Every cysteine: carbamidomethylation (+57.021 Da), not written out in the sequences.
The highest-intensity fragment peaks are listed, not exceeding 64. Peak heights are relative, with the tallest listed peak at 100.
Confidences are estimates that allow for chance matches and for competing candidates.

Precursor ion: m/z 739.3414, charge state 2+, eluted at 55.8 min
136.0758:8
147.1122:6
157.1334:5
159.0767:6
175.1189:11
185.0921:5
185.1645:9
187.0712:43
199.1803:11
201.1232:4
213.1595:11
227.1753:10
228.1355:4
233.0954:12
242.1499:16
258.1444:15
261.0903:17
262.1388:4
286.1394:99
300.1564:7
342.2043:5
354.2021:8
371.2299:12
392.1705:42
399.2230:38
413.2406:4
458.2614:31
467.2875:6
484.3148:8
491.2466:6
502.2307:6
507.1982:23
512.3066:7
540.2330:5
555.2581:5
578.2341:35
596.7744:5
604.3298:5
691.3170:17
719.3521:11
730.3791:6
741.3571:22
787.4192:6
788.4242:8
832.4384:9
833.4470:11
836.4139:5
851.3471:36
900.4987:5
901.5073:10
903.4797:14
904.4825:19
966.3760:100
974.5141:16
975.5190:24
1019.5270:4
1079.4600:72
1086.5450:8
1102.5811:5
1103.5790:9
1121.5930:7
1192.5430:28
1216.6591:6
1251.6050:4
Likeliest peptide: GEVLLDCLADGCR
Confidence: 0.99
Elemental formula: C59H100N18O22S2; Mass error: -1.3 ppm; From protein: Creatinine amidohydrolase (slr0596, P74740); Protein's organism: Synechocystis sp.; Neutral mass: 1476.668 Da; Residues the ladder does not order: G1-E2, G11-C12
Assignments: a2 159.0767; y1 175.1189; int. VL-CO 185.1645; b2 187.0712; int. LL-CO 199.1803; int. VL 213.1595; int. LL 227.1753; a3 258.1444; b3 286.1394; int. LAD 300.1564; int. EVL 342.2043; a4 371.2299; y3 392.1705; b4 399.2230; a5 484.3148; int. LLDC 502.2307; y4 507.1982; b5 512.3066; y9++ 540.2330; y5 578.2341; y10++ 596.7744; y6 691.3170; y7 851.3471; y8 966.3760; y9 1079.4600; y10 1192.5430

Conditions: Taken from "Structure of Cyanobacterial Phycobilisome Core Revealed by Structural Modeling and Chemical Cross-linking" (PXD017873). The sample derives from Synechocystis sp. PCC 6803 substr. GT-S. Conditions of this sample: treatment: BS3 chemical cross-linking. Proteins were cut into peptides with trypsin. The mass spectrometer was Q Exactive HF.